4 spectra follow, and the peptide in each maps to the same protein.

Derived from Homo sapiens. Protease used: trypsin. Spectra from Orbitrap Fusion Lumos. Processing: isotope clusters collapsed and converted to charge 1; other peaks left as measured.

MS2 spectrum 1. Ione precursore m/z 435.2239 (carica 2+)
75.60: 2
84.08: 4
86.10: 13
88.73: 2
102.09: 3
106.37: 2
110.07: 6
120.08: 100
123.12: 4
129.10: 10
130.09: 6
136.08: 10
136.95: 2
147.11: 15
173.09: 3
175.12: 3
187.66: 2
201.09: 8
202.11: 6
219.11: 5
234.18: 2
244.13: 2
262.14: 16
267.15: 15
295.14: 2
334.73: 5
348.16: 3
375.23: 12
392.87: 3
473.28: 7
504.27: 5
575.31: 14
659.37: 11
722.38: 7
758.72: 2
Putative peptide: FFAELDK
Confidence: 99%
Could also be: none
Annotation:
120.08,F immonium
262.14,y2
147.11,y1
267.15,a2
575.31,y5
86.10,L/I immonium
375.23,y3
129.10,y1-18
201.09,int AE
722.38,y6
130.09,y1-17
219.11,int FA
504.27,y4
84.08,K-17 immonium
348.16,int FAE
173.09,int AE-28
295.14,b2
244.13,y2-18

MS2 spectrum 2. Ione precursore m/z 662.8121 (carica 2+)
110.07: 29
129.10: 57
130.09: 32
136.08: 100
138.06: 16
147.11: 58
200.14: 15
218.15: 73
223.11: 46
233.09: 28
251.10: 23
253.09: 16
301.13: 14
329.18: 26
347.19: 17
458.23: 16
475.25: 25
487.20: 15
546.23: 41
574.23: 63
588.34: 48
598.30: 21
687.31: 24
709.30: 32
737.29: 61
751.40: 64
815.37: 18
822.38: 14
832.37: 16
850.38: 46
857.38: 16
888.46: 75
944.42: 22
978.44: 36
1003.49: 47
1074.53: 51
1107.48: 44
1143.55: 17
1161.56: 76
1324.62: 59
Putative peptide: YSADHYLQEAK
Confidence: 99%
Could also be: none
Annotation:
136.08,Y immonium
1161.56,y10
888.46,y7
218.15,y2
751.40,y6
574.23,b5
737.29,b6
1324.62,precursor
147.11,y1
129.10,y1-18
1074.53,y9
588.34,y5
1003.49,y8
850.38,b7
223.11,a2
1107.48,b9
546.23,a5
978.44,b8
130.09,y1-17
709.30,a6
110.07,H immonium
233.09,b2-18
329.18,y3-18
475.25,y4
251.10,b2
1143.55,y10-18
347.19,y3
458.23,y4-17
253.09,int DH
200.14,y2-18
487.20,int ADHY
301.13,int HY

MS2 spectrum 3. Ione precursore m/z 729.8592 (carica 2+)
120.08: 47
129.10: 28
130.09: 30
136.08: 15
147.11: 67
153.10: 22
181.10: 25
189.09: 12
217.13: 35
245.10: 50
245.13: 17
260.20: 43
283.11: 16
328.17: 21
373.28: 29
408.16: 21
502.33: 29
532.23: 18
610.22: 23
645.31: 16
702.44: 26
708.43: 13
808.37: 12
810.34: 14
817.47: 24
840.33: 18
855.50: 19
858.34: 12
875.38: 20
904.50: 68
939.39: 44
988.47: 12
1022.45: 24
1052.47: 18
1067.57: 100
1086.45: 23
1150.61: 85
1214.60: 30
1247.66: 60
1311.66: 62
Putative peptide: FPM(+15.99)YSETVDLIK
Confidence: 99%
Could also be: none
Annotation:
1067.57,y9
1150.61,y10-64
904.50,y8
147.11,y1
1311.66,y11
1247.66,y11-64
245.10,int PM(+15.99)
120.08,F immonium
260.20,y2
217.13,a2
1214.60,y10
130.09,y1-17
373.28,y3
129.10,y1-18
1022.45,b9-64
817.47,y7
1086.45,b9
408.16,int PM(+15.99)Y
328.17,b3-64
245.13,b2
136.08,Y immonium

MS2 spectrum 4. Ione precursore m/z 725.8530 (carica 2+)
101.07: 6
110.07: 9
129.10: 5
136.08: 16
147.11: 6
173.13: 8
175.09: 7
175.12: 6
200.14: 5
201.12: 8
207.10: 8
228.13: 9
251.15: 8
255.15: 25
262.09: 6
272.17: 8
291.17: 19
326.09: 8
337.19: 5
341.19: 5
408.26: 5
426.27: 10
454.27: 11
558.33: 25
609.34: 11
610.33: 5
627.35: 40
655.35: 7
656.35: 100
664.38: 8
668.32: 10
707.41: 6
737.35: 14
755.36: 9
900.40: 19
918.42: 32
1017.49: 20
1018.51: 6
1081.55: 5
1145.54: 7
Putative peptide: IHQM(+15.99)AASYVQVTS
Confidence: 99%
Could also be: none
Annotation:
918.42,b8
1017.49,b9
900.40,b8-18
136.08,Y immonium
737.35,b7-18
668.32,b6
110.07,H immonium
755.36,b7
207.10,y2
251.15,b2
1145.54,b10
101.07,Q immonium
1081.55,b10-64

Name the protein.
AF4/FMR2 family member 4 (AFF4, Q9UHB7).

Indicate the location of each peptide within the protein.
YSADHYLQEAK (913-923), FPMYSETVDLIK (967-978), IHQMAASYVQVTS (1089-1101), FFAELDK (1123-1129).

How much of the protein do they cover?
43 of 1163 residues; coverage 4%.